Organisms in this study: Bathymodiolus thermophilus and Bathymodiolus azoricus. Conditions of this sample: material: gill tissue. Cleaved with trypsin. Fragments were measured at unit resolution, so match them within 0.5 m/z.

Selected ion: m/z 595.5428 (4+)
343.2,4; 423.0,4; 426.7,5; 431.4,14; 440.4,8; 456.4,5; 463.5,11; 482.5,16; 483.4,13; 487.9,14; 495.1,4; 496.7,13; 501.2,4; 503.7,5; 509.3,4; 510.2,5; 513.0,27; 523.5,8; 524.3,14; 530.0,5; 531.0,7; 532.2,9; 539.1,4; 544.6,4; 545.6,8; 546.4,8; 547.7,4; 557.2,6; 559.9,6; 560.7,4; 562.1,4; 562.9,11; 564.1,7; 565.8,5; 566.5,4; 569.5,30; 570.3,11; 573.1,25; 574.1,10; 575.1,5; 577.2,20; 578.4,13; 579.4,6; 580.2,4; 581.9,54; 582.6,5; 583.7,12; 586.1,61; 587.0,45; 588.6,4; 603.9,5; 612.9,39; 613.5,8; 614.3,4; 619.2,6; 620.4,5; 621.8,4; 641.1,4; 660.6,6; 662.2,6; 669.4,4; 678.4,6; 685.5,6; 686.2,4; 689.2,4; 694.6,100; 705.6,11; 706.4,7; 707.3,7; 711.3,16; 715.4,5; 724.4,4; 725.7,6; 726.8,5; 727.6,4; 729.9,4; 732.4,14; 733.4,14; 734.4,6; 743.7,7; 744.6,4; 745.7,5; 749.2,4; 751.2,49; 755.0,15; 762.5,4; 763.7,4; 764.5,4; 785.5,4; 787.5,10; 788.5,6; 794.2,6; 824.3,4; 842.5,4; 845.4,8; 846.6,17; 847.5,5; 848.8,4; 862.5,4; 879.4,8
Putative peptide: TFKDSDGQLYSLYVDTQKDR
Assignment confidence: 0.99
Chemical formula: C104H159N27O37; Mass error: +1.3 ppm; Explained intensity: 33%; Backbone bonds with an ion: 7 of 19; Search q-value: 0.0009; Observed mass: 2378.142 Da
Ions assigned:
| m/z | ion |
|---|---|
| 431.4 | y7++ or b8-H2O++ |
| 463.5 | y11+++ |
| 496.7 | b9++ |
| 513.0 | y8++ |
| 546.4 | y4+ |
| 562.9 | y14+++ |
| 569.5 | y9++ or b10-H2O++ |
| 612.9 | y10++ |
| 694.6 | y11++ |
| 711.3 | y18+++ |
| 733.4 | b7-H2O+ |
| 734.4 | b7-H2O+ 13C |
| 751.2 | y12++ or b7+ |
| 879.4 | b8+ |